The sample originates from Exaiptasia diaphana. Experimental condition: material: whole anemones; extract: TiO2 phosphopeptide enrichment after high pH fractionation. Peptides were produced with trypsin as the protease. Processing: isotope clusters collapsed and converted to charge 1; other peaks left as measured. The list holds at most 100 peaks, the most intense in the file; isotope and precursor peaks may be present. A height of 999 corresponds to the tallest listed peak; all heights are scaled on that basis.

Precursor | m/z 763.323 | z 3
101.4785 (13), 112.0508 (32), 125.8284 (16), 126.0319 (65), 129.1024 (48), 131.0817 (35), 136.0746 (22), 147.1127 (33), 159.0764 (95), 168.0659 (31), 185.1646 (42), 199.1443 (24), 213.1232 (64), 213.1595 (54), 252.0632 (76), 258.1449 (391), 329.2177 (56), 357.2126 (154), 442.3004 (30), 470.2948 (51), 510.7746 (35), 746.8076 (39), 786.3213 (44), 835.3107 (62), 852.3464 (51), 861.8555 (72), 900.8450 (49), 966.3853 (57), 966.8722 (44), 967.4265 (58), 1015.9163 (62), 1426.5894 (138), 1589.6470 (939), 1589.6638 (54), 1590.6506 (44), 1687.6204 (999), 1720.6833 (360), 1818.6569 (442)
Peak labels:
y1 +K: 147.11
y14: 1687.62
y15 +M: 1818.66
y16^2+ +I: 966.39
y17^2+ +V: 1015.92
b2 +TG: 159.08
b3 +V: 258.14
b4 +V: 357.21
b5 +I: 470.29
y1-18: 129.10
y14-98: 1589.65
y14-18^2+: 835.31
y15-98: 1720.68
a2: 131.08
a4: 329.22
a5: 442.30
int. VI-28: 185.16
int. VV: 199.14
int. VI: 213.16
y14-98 13C: 1590.65
Proposed peptides:
1) TGVVIMPTGES(ph)DDEEDEEKK (moderate, 65%)
2) TGVVIMPT(ph)GESDDEEDEEKK (very weak, 25%)
Protein's organism: Exaiptasia diaphana | Neutral mass: 2286.947 Da